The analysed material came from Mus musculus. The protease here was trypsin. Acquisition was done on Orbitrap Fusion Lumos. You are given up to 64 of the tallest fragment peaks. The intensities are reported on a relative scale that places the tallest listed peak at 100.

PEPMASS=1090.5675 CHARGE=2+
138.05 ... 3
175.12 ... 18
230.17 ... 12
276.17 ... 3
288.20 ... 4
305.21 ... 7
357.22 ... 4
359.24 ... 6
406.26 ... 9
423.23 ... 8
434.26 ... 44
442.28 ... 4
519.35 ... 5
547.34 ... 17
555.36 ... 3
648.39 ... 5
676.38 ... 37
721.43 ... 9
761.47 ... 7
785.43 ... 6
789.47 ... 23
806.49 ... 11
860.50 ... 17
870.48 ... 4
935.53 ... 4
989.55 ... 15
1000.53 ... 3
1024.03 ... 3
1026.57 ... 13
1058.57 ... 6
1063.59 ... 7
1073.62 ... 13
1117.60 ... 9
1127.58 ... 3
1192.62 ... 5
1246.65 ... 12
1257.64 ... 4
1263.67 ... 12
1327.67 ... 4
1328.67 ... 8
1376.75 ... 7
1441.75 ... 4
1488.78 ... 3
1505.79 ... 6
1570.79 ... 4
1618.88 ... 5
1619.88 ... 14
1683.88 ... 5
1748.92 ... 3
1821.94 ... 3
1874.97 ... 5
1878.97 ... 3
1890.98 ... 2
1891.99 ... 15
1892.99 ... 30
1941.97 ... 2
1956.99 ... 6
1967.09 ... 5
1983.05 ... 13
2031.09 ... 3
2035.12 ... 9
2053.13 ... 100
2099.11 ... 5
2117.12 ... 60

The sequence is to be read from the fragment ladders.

Neutral precursor mass: 2179.120 Da, from m/z 1090.5675 at charge 2+.

The y series goes from the C-terminus, and its starting value is water plus a proton (19.018):
y1 175.12: +156.10 = R
y2 288.20: +113.08 = L/I
y3 359.24: +71.04 = A
The last y ion falls 1820.89 short of MH+, which corresponds to a gap, not read here

b series read N-terminus first; origin at a proton (1.007):
b1 434.26: +433.25 = E with the terminal +304.21
b2 547.34: +113.08 = L/I
b3 676.38: +129.04 = E
b4 789.47: +113.09 = L/I
b5 860.50: +71.03 = A
b6 989.55: +129.05 = E
b7 1117.60: +128.05 = Q
b8 1246.65: +129.05 = E

Joining the ladders at b 1246.65 and y 359.24: 575.25 = a gap, not read here

Result: (tmtpro)-ELELAEQE(575.25 Da)ALR, incomplete where a mass is shown. Any L could be I.

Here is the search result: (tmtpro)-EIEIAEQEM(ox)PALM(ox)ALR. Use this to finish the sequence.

- M(ox)PALM(ox): calculated 575.245, observed 575.25
The peptide's calculated mass is 2179.119 Da.

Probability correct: 99%
Annotation: 175.12 -> y1, 288.20 -> y2, 305.21 -> tag ion, 359.24 -> y3, 406.26 -> a1, 434.26 -> b1, 442.28 -> y4-64, 519.35 -> a2, 547.34 -> b2, 555.36 -> y5-64, 648.39 -> a3, 676.38 -> b3, 761.47 -> a4, 789.47 -> b4, 860.50 -> b5, 870.48 -> y8-64, 989.55 -> b6, 1058.57 -> parent-64^2, 1117.60 -> b7, 1127.58 -> y10-64, 1246.65 -> b8, 1327.67 -> y12-64